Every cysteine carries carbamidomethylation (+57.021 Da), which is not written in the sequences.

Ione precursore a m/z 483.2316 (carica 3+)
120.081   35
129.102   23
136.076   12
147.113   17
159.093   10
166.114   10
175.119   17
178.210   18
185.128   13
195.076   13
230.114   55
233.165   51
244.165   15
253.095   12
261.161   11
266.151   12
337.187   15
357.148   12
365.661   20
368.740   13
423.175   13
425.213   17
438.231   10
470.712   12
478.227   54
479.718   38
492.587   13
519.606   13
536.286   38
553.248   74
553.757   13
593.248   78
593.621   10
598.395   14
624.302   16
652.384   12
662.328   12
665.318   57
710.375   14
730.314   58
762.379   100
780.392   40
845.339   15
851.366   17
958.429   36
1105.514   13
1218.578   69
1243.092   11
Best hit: TQIFLDHN[Deamidated]SSER 99%
PTMs: deamidation on N8; Elemental formula: C61H94N18O23; Calculated mass: 1446.6739 Da; Explained intensity: 57%; Bonds covered: 8 of 11; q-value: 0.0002; Precursor neutral mass: 1446.673 Da; Stretches of unproven order: T1-Q2, S9-E11
Fragment assignments: imm F 120.081, y1 175.119, b2 230.114, int IF-CO 233.165, int DH 253.095, int IF 261.161, y6-NH3²⁺ 357.148, y6²⁺ 365.661, y7²⁺ 423.175, y8-H2O²⁺ 470.712, y4 478.227, y8²⁺ 479.718, y9²⁺ 553.248, y5 593.248, y11-NH3²⁺ 665.318, y6 730.314, y7 845.339, y8 958.429, y10 1218.578

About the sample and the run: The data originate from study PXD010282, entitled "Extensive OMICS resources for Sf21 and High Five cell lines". Species in the dataset: Spodoptera frugiperda and Trichoplusia ni. Recorded for this sample: strain: High Five; material: cells; extract: tryptic peptides, high pH reversed-phase prefractionated; method: MaxQuant Andromeda peak list, HCD FTMS. Protease for the digest: trypsin. Processing: isotope clusters collapsed and converted to charge 1; other peaks left as measured.